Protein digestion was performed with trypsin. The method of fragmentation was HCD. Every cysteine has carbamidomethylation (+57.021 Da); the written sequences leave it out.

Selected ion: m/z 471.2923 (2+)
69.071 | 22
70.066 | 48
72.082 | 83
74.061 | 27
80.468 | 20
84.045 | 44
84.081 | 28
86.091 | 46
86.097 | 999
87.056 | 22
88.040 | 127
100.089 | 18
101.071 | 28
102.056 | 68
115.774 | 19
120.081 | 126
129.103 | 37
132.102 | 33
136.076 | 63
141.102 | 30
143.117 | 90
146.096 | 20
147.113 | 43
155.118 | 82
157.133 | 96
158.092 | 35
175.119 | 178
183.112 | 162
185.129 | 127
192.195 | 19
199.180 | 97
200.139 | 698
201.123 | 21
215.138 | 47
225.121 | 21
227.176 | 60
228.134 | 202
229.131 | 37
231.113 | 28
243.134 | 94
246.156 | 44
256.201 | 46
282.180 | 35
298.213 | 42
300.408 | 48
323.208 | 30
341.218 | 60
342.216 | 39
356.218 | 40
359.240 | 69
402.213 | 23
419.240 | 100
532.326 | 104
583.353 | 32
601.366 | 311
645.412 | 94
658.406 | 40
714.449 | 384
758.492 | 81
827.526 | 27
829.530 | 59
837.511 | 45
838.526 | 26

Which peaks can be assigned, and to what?
86.10 Imm-L/I | 200.14 a2 | 714.45 y6 | 601.37 y5 | 228.13 b2 | 175.12 y1 | 185.13 internal LA | 199.18 internal LL-CO | 157.13 internal LA-CO | 243.13 internal LE | 359.24 y3 | 102.06 Imm-E | 341.22 b3 | 227.18 internal LL | 215.14 internal LE-CO | 246.16 y2 | 84.05 Imm-E-H2O | 298.21 internal ILA | 356.22 internal LLE | 342.22 y3-NH3 | 229.13 y2-NH3 | 158.09 y1-NH3 | 323.21 b3-H2O | 827.53 y7 | 87.06 a1 | 225.12 internal LE-H2O

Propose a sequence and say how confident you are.
NLLEILAR
Estimated confidence: 98%

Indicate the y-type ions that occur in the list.
y1, y2, y3, y5, y6 and y7.

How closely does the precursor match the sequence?
The computed m/z is 471.2926; the error is therefore -0.6 ppm.

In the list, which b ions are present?
b2 and b3.